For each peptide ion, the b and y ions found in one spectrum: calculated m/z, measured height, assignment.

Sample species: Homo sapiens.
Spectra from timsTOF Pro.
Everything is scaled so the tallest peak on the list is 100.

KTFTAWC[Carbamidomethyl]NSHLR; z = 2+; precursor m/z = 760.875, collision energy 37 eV
```text
230.150 <41> <b2>
288.203 <62> <y2>
377.218 <19> <b3>
425.262 <100> <y3>
478.266 <27> <b4>
512.294 <28> <y4>
549.303 <34> <b5>
626.337 <28> <y5>
786.368 <39> <y6>
972.447 <41> <y7>
1043.484 <13> <y8>
1096.488 <36> <b9>
1144.532 <24> <y9>
1233.547 <11> <b10>
1346.631 <16> <b11>
1392.648 <6> <y11>
```

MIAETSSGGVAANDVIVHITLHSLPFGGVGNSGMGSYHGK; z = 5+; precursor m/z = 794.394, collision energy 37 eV
```text
204.134 <32> <y2>
245.132 <70> <b2>
296.148 <21> <y5^2>
316.169 <22> <b3>
324.659 <17> <y6^2>
341.193 <29> <y3>
390.179 <26> <y7^2>
418.690 <19> <y8^2>
445.212 <74> <b4>
462.206 <33> <y9^2>
504.257 <60> <y4>
519.227 <33> <y10^2>
546.259 <31> <b5>
547.738 <49> <y11^2>
591.289 <45> <y5>
597.272 <20> <y12^2>
625.783 <30> <y13^2>
633.291 <4> <b6>
648.310 <100> <y6>
654.294 <14> <y14^2>
720.323 <5> <b7>
727.828 <23> <y15^2>
776.354 <61> <y16^2>
777.345 <26> <b8>
779.350 <56> <y7>
832.896 <25> <y17^2>
834.366 <15> <b9>
836.372 <54> <y8>
876.412 <24> <y18^2>
876.933 <28> <b18^2>
923.404 <30> <y9>
933.435 <59> <b10>
933.475 <9> <b19^2>
944.942 <33> <y19^2>
983.999 <13> <b20^2>
1004.472 <23> <b11>
1037.447 <9> <y10>
1052.007 <4> <y21^2>
1075.509 <21> <b12>
1094.468 <21> <y11>
1108.549 <4> <y22^2>
1109.070 <19> <b22^2>
1152.586 <10> <b23^2>
1177.079 <20> <y23^2>
1189.552 <4> <b13>
1193.537 <14> <y12>
1226.613 <10> <y24^2>
1250.558 <17> <y13>
1283.155 <19> <y25^2>
1307.580 <25> <y14>
1332.689 <5> <y26^2>
1388.210 <17> <b28^2>
1390.203 <9> <y27^2>
1447.224 <13> <y28^2>
1454.648 <12> <y15>
1482.743 <23> <y29^2>
1518.261 <8> <y30^2>
1551.701 <9> <y16>
```

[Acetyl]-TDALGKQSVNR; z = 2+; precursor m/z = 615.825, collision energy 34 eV
```text
289.162 <51> <y2>
330.130 <100> <b3>
475.262 <42> <y4>
500.235 <46> <b5>
756.389 <65> <b7>
788.437 <30> <y7>
843.421 <20> <b8>
1056.532 <10> <b10>
```

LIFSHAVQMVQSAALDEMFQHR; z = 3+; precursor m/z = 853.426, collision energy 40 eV
```text
312.178 <23> <y2>
374.244 <37> <b3>
440.236 <8> <y3>
448.753 <22> <b8^2>
461.276 <7> <b4>
481.711 <33> <y7^2>
514.273 <16> <b9^2>
538.253 <14> <y8^2>
563.807 <100> <b10^2>
573.772 <39> <y9^2>
587.305 <13> <y4>
598.335 <7> <b5>
627.837 <16> <b11^2>
652.806 <53> <y11^2>
669.372 <14> <b6>
671.353 <37> <b12^2>
706.871 <20> <b13^2>
716.836 <24> <y12^2>
718.345 <25> <y5>
768.440 <8> <b7>
847.388 <29> <y6>
856.445 <48> <b16^2>
895.919 <30> <y15^2>
896.499 <25> <b8>
920.967 <25> <b17^2>
962.415 <25> <y7>
1027.539 <53> <b9>
1049.501 <22> <y18^2>
1075.499 <7> <y8>
1093.017 <31> <y19^2>
1124.050 <31> <b20^2>
1126.608 <18> <b10>
1146.536 <10> <y9>
1254.666 <18> <b11>
1304.605 <8> <y11>
1341.698 <17> <b12>
```

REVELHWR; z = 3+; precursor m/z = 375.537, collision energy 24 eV
```text
249.632 <54> <y3^2>
286.151 <39> <b2>
361.198 <77> <y2>
385.219 <53> <b3>
498.257 <100> <y3>
514.262 <63> <b4>
611.341 <26> <y4>
627.346 <63> <b5>
740.384 <22> <y5>
950.484 <21> <b7>
```

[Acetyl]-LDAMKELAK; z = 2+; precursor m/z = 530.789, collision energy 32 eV
```text
218.150 <20> <y2>
331.234 <10> <y3>
460.277 <12> <y4>
473.206 <16> <b4>
601.301 <87> <b5>
719.412 <7> <y6>
730.344 <100> <b6>
843.428 <11> <b7>
914.465 <6> <b8>
```